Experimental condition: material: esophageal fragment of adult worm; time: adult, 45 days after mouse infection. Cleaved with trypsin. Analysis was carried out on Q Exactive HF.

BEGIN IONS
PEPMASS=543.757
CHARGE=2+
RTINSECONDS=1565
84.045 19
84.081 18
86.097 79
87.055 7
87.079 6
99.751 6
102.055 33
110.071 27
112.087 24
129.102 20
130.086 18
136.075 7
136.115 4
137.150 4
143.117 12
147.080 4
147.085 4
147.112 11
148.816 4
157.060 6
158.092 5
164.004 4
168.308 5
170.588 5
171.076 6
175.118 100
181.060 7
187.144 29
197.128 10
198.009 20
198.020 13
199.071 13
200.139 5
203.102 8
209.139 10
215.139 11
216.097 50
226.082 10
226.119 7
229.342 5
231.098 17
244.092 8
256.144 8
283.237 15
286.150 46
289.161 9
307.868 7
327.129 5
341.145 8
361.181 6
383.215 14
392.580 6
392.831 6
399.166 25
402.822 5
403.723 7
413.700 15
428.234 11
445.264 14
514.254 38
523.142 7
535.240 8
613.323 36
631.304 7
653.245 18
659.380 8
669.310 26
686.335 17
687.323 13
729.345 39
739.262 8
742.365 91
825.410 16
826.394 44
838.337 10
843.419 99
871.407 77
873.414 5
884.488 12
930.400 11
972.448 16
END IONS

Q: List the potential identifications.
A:
1. NEPWDNRR: fairly confident, 90%

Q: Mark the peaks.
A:
- y1, 175.118
- y3, 445.264
- y6, 843.419
- b2, 244.092
- b3, 341.145
- y1-NH3, 158.092
- y3-NH3, 428.234
- y5-NH3, 729.345
- y6-H2O, 825.410
- y6-NH3, 826.394
- y6-NH3++, 413.700
- b2-H2O, 226.082
- b6-NH3, 739.262
- a1, 87.055
- a2, 216.097
- parent-NH3++, 535.240
- internal PWD, 399.166
- internal PWDNR, 669.310
- immonium E-H2O, 84.045
- immonium E, 102.055
- immonium R-NH3, 112.087
Probable second peptide in the scan: LTEEVMAHR, charge 2, m/z 543.27; its peaks: b2 215.139, y3 383.215, y4 514.254, y5 613.323, y6 742.365, y7 871.407, y8 972.448